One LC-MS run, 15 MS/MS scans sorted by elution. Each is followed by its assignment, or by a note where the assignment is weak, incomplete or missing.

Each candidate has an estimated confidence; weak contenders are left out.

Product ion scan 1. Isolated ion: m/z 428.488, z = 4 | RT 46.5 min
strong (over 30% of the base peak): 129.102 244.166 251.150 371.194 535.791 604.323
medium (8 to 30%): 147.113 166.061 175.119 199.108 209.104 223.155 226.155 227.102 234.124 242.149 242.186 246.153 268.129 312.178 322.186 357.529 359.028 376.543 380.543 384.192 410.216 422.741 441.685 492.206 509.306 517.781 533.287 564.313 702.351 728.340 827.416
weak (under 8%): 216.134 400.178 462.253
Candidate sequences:
1) KIPSTNPEVQHHVPK 0.90
Monoisotopic mass: 1709.9213 Da
What each peak is: 147.11 y(1), 244.17 y(2), 422.74 y(7)++, 535.79 y(9)++, 357.53 y(9)+++, 242.19 b(2), 129.10 y(1)-H2O, 226.16 y(2)-H2O, 509.31 b(5)-H2O, 312.18 b(6)-H2O++

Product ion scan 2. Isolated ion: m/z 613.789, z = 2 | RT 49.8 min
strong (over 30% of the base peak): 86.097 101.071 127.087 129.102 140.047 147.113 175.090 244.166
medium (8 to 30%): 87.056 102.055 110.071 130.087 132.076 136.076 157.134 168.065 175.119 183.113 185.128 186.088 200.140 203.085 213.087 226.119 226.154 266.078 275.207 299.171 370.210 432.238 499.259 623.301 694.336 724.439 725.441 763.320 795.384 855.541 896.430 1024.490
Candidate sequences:
1) AMQTTATYDPK 0.99
Monoisotopic mass: 1225.5649 Da; From protein: Acyl-coenzyme A oxidase (NEMVEDRAFT_v1g237514, A7STV6); Taxon: Nematostella vectensis
What each peak is: 147.11 y(1), 244.17 y(2), 623.30 y(5), 694.34 y(6), 795.38 y(7), 896.43 y(8), 1024.49 y(9), 203.09 b(2), 129.10 y(1)-H2O, 130.09 y(1)-NH3, 226.15 y(2)-H2O, 175.09 a(2), 101.07 Q immonium, 136.08 Y immonium

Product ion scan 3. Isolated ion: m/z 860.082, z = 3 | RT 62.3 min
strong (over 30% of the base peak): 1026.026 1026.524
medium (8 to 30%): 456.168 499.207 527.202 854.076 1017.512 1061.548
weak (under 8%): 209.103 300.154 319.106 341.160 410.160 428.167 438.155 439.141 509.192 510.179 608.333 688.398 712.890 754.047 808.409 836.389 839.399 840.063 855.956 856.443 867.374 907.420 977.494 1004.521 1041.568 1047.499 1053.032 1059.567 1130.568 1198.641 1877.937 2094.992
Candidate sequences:
1) C(+57.02)GTHAPGWMEGSHPTVAEGIVTRK 0.60
What each peak is: 856.44 y(16)++, 1026.52 y(19)++, 1130.57 y(21)++, 754.05 y(21)+++, 319.11 b(3), 456.17 b(4), 527.20 b(5), 1017.51 y(19)-H2O++, 1053.03 y(20)-H2O++, 438.16 b(4)-H2O, 509.19 b(5)-H2O, 499.21 a(5), 854.08 p-H2O+++, 209.10 internal HA, 300.15 internal VAE, 341.16 internal PGW

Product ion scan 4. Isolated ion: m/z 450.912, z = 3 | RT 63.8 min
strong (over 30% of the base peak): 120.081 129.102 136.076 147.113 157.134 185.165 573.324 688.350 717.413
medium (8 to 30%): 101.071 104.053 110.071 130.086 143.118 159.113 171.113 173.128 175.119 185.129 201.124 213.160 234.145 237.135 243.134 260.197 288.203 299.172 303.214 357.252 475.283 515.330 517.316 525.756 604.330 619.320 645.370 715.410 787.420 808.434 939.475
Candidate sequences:
1) IGLQMYQVDRK 0.99
Monoisotopic mass: 1349.7126 Da; From protein: non-specific serine/threonine protein kinase (NEMVEDRAFT_v1g171208, A7SJE6); Taxon: Nematostella vectensis
What each peak is: 147.11 y(1), 303.21 y(2), 517.32 y(4), 645.37 y(5), 808.43 y(6), 939.48 y(7), 619.32 y(10)++, 171.11 b(2), 129.10 y(1)-H2O, 130.09 y(1)-NH3, 525.76 y(8)-NH3++, 688.35 b(6)-H2O, 143.12 a(2), 299.17 internal GLQ, 101.07 Q immonium, 104.05 M immonium, 136.08 Y immonium

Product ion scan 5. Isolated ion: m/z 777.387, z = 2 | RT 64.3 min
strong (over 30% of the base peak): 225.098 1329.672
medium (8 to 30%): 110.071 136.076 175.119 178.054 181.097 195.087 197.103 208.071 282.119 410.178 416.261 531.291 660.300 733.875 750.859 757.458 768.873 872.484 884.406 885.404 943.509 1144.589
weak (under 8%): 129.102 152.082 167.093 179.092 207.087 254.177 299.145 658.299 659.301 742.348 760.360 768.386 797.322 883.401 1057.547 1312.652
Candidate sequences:
1) SHGQSNADLIDQLR 0.99
Monoisotopic mass: 1552.7594 Da; From protein: Protein-L-isoaspartate(D-aspartate) O-methyltransferase (NEMVEDRAFT_v1g203274, A7RWP0); Taxon: Nematostella vectensis
What each peak is: 175.12 y(1), 416.26 y(3), 531.29 y(4), 757.46 y(6), 872.48 y(7), 943.51 y(8), 1057.55 y(9), 1144.59 y(10), 1329.67 y(12), 733.88 y(13)++, 225.10 b(2), 282.12 b(3), 410.18 b(4), 797.32 b(8), 1312.65 y(12)-NH3, 207.09 b(2)-H2O, 197.10 a(2), 768.39 p-H2O++, 768.87 p-NH3++, 167.09 internal HG-CO, 195.09 internal HG, 110.07 H immonium

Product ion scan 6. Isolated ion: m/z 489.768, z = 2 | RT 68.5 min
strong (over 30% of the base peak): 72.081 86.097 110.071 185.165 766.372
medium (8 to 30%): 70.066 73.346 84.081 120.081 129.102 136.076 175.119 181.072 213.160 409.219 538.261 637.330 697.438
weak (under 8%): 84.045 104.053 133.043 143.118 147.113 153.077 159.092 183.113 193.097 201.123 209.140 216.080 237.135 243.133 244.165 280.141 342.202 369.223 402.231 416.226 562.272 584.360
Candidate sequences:
1) VIEVESFR 0.99
Monoisotopic mass: 977.5182 Da; From protein: DUF3456 domain-containing protein (NEMVEDRAFT_v1g97340, A7RY51); Taxon: Nematostella vectensis
What each peak is: 175.12 y(1), 409.22 y(3), 538.26 y(4), 637.33 y(5), 766.37 y(6), 213.16 b(2), 342.20 b(3), 185.17 a(2), 243.13 internal IE, 72.08 V immonium, 84.05 E-H2O immonium, 86.10 L/I immonium, 120.08 F immonium

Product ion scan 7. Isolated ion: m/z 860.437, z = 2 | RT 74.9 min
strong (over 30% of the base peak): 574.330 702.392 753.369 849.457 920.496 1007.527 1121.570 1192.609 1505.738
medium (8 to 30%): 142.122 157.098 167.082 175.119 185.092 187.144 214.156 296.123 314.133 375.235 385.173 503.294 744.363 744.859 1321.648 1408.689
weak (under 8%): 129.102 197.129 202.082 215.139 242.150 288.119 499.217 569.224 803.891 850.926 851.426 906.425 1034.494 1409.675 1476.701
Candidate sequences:
1) LTPSEANSAFQAQSLR 0.99
Monoisotopic mass: 1718.8588 Da; From protein: Uncharacterized protein (NEMVEDRAFT_v1g233333, A7SL41); Taxon: Nematostella vectensis
What each peak is: 175.12 y(1), 375.24 y(3), 503.29 y(4), 574.33 y(5), 702.39 y(6), 849.46 y(7), 920.50 y(8), 1007.53 y(9), 1121.57 y(10), 1192.61 y(11), 1321.65 y(12), 1408.69 y(13), 1505.74 y(14), 753.37 y(14)++, 803.89 y(15)++, 215.14 b(2), 744.36 y(14)-H2O++, 744.86 y(14)-NH3++, 197.13 b(2)-H2O, 187.14 a(2), 851.43 p-H2O++, 157.10 internal PS-CO, 167.08 internal PS-H2O, 185.09 internal PS, 202.08 internal NS, 288.12 internal SEA, 296.12 internal PSE-H2O, 314.13 internal PSE, 385.17 internal PSEA, 499.22 internal PSEAN

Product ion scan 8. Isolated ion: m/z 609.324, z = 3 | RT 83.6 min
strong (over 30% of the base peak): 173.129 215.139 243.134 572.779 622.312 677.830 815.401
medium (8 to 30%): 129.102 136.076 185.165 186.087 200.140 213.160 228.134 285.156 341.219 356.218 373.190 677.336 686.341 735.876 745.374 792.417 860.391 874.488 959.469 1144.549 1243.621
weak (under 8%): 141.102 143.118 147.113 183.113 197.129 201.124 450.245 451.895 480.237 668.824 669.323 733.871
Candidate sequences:
1) LELVQVGQVDHGTAFGR 0.99
Monoisotopic mass: 1824.9482 Da; From protein: VOC domain-containing protein (NEMVEDRAFT_v1g179620, A7RM33); Taxon: Nematostella vectensis
What each peak is: 450.25 y(4), 745.37 y(7), 373.19 y(7)++, 959.47 y(9), 480.24 y(9)++, 1144.55 y(11), 572.78 y(11)++, 1243.62 y(12), 622.31 y(12)++, 686.34 y(13)++, 735.88 y(14)++, 792.42 y(15)++, 243.13 b(2), 356.22 b(3), 677.34 y(13)-H2O++, 677.83 y(13)-NH3++, 215.14 a(2), 185.17 internal LV-CO, 186.09 internal GQ, 200.14 internal VQ-CO, 213.16 internal LV, 228.13 internal VQ, 285.16 internal QVG, 341.22 internal LVQ

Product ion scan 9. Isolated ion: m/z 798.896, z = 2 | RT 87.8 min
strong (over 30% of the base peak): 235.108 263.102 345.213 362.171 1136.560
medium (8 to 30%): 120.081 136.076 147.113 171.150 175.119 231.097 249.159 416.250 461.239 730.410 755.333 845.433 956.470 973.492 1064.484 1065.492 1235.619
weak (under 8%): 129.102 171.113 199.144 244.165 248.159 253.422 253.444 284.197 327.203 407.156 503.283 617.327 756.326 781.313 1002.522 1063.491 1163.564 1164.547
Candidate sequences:
1) DFVVYQDINSAPTK 0.99
Monoisotopic mass: 1595.7831 Da; From protein: OTU domain-containing protein (NEMVEDRAFT_v1g94898, A7RVN6); Taxon: Nematostella vectensis
What each peak is: 147.11 y(1), 248.16 y(2), 345.21 y(3), 416.25 y(4), 503.28 y(5), 617.33 y(6), 730.41 y(7), 845.43 y(8), 973.49 y(9), 1136.56 y(10), 1235.62 y(11), 263.10 b(2), 362.17 b(3), 461.24 b(4), 129.10 y(1)-H2O, 327.20 y(3)-H2O, 956.47 y(9)-NH3, 235.11 a(2), 171.15 internal VV-CO, 199.14 internal VV, 407.16 internal YQD, 120.08 F immonium, 136.08 Y immonium

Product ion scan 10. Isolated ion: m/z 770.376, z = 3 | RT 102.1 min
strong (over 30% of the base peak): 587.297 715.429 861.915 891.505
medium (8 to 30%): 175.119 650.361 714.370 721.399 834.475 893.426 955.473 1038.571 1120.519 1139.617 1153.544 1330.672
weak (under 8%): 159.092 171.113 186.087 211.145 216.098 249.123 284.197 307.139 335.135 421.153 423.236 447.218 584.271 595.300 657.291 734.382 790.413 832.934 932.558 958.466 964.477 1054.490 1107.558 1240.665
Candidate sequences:
1) AIMRDPFAMRPFFGYNYGR 0.60
What each peak is: 175.12 y(1), 1120.52 y(9), 861.92 y(14)++, 587.30 b(5), 595.30 b(10)++, 1054.49 y(17)-NH3++, 335.14 internal GYN

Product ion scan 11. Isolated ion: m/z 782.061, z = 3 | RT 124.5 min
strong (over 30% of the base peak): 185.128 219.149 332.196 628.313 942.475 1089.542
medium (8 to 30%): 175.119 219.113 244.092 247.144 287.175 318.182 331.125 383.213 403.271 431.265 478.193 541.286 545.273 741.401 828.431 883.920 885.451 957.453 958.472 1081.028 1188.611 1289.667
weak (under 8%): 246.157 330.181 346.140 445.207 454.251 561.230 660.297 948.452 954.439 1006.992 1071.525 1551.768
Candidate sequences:
1) LAFVFSQDFTVFGGSLSSAHAR 0.99
Monoisotopic mass: 2343.1648 Da; From protein: Propionyl-CoA carboxylase beta chain, mitochondrial (NEMVEDRAFT_v1g188859, A7SED5); Taxon: Nematostella vectensis
What each peak is: 175.12 y(1), 246.16 y(2), 383.21 y(3), 454.25 y(4), 541.29 y(5), 628.31 y(6), 741.40 y(7), 828.43 y(8), 885.45 y(9), 942.48 y(10), 1089.54 y(11), 545.27 y(11)++, 1188.61 y(12), 1289.67 y(13), 1551.77 y(15), 883.92 y(17)++, 957.45 y(18)++, 1006.99 y(19)++, 185.13 b(2), 332.20 b(3), 431.27 b(4), 219.11 y(4)-NH3++, 1071.53 y(11)-H2O, 948.45 y(18)-H2O++, 403.27 a(4), 219.15 internal FV-CO, 244.09 internal QD, 247.14 internal FV, 318.18 internal AFV, 331.13 internal SQD, 478.19 internal FSQD

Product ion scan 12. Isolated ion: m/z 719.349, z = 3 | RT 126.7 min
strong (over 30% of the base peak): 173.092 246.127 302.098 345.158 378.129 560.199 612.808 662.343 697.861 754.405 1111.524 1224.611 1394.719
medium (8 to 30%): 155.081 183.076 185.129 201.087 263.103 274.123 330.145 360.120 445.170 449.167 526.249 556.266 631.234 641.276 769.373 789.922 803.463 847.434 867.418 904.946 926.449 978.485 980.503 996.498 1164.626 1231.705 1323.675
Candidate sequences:
1) EAFDDAIAVLDNLKDESYK 0.99
Monoisotopic mass: 2155.0321 Da; From protein: 14-3-3 domain-containing protein (NEMVEDRAFT_v1g165473, A7S252); Taxon: Nematostella vectensis
What each peak is: 526.25 y(4), 641.28 y(5), 769.37 y(6), 996.50 y(8), 1111.52 y(9), 556.27 y(9)++, 1224.61 y(10), 612.81 y(10)++, 1323.68 y(11), 662.34 y(11)++, 1394.72 y(12), 697.86 y(12)++, 754.41 y(13)++, 789.92 y(14)++, 847.43 y(15)++, 904.95 y(16)++, 978.49 y(17)++, 201.09 b(2), 183.08 b(2)-H2O, 330.15 b(3)-H2O, 445.17 b(4)-H2O, 560.20 b(5)-H2O, 631.23 b(6)-H2O, 173.09 a(2), 185.13 internal AI, 263.10 internal FD, 302.10 internal DDA, 378.13 internal FDD, 449.17 internal AFDD
Probably co-isolated: C(+57.02)LALLDYLTNNK [z=2] - 274.12 b(2), 345.16 b(3), 867.42 y(7), 980.50 y(8), 1164.63 y(10)

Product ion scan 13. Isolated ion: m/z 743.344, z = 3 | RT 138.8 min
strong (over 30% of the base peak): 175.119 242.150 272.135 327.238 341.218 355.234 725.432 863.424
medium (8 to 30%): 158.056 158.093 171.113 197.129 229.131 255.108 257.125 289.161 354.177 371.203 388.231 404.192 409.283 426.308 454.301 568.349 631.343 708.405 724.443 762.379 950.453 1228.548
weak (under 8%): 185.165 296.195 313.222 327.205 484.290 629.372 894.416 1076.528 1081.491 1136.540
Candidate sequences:
1) SAGELYEC(+57.02)IENVTMDDILR 0.90
Monoisotopic mass: 2227.0137 Da; From protein: Mitochondrial-processing peptidase subunit alpha (NEMVEDRAFT_v1g11103, A7SBN5); Taxon: Nematostella vectensis
What each peak is: 175.12 y(1), 631.34 y(5), 762.38 y(6), 863.42 y(7), 1076.53 y(9), 158.09 y(1)-NH3

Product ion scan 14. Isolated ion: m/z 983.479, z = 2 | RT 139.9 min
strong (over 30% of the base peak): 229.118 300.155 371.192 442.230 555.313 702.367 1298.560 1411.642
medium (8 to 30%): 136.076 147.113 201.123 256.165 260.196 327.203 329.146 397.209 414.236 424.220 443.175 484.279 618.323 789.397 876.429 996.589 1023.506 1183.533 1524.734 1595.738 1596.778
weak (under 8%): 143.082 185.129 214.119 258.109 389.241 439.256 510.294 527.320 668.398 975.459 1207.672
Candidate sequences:
1) DLAAAILDC(+57.02)FSSPSEEIK 0.99
Monoisotopic mass: 1964.9401 Da; From protein: Cullin-associated NEDD8-dissociated protein 1 (NEMVEDRAFT_v1g128552, A7SR99); Taxon: Nematostella vectensis
What each peak is: 147.11 y(1), 260.20 y(2), 389.24 y(3), 702.37 y(6), 789.40 y(7), 876.43 y(8), 1023.51 y(9), 1183.53 y(10), 1298.56 y(11), 1411.64 y(12), 1524.73 y(13), 229.12 b(2), 300.16 b(3), 371.19 b(4), 442.23 b(5), 555.31 b(6), 668.40 b(7), 424.22 b(5)-H2O, 201.12 a(2), 414.24 a(5), 527.32 a(6), 143.08 internal AA, 185.13 internal LA, 214.12 internal AAA, 256.17 internal LAA, 327.20 internal LAAA, 443.18 internal PSEE

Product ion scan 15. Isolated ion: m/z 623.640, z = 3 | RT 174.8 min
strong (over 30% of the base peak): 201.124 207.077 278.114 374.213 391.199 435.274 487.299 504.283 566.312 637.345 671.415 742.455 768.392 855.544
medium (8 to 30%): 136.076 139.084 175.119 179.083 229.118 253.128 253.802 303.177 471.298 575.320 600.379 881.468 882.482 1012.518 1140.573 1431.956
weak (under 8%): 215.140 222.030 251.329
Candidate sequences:
1) DIGDSQIGAMLMAMFLR 0.99
Monoisotopic mass: 1867.8994 Da; From protein: Thymidine phosphorylase (NEMVEDRAFT_v1g241446, A7RXX2); Taxon: Nematostella vectensis
What each peak is: 175.12 y(1), 435.27 y(3), 566.31 y(4), 637.35 y(5), 768.39 y(6), 881.47 y(7), 1012.52 y(8), 1140.57 y(10), 229.12 b(2), 201.12 a(2)

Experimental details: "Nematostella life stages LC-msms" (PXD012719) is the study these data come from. This one is from Nematostella vectensis. Eggs dejellied with cysteine; lysis in 8 M urea/ammonium bicarbonate, DTT/iodoacetamide, trypsin digestion, C18 StageTip desalting; nanoUHPLC 180-min gradient on 50 cm PepMap C18, Q Exactive Plus, data-dependent top-15 HCD. The proteins were cleaved with trypsin. The fragments were produced by HCD.